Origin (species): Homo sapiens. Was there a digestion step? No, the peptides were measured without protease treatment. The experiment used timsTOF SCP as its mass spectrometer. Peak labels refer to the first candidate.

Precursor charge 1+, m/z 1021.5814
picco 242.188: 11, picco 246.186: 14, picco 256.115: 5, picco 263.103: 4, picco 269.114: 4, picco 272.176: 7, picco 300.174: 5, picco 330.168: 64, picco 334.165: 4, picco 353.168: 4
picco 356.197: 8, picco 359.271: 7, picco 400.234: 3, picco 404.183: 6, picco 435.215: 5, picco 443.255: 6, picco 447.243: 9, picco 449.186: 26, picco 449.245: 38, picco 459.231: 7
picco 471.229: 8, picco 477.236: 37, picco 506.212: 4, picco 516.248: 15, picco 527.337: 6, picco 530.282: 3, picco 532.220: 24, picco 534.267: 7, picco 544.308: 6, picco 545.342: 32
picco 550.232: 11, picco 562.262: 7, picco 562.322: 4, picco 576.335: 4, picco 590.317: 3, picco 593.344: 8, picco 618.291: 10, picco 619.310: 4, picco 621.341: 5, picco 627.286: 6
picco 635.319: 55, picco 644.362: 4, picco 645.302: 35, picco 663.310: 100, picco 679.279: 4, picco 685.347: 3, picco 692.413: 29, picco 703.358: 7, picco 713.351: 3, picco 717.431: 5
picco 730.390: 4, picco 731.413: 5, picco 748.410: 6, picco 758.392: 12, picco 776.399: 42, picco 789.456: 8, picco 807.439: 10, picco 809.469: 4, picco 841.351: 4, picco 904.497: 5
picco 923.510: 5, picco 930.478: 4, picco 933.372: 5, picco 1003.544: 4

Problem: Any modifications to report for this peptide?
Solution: Negative.

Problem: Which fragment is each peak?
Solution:
663.310: b5
330.168: b3
635.319: a5
776.399: b6
449.245: a4
477.236: b4
645.302: b5-H2O
545.342: y4
692.413: y5
449.186: int DFW
246.186: y2
758.392: b6-H2O
242.188: int LK
807.439: y6
447.243: int FWL
562.262: int IDFW
459.231: b4-H2O
272.176: int WL-CO
359.271: y3
527.337: y4-H2O
748.410: a6
300.174: int WL
904.497: b7
263.103: int DF
1003.544: parent-H2O

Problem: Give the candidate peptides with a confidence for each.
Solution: TIDFWLKV - high

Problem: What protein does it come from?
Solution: Endosome/lysosome-associated apoptosis and autophagy regulator 1 (ELAPOR1, Q6UXG2), residues 904 to 911.

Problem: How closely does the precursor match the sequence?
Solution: The calculated m/z is 1021.5717, so the error is +9.5 ppm.

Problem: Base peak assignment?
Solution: Identity of m/z 663.310: b5 - the first 5 residues (TIDFW), charge 1+.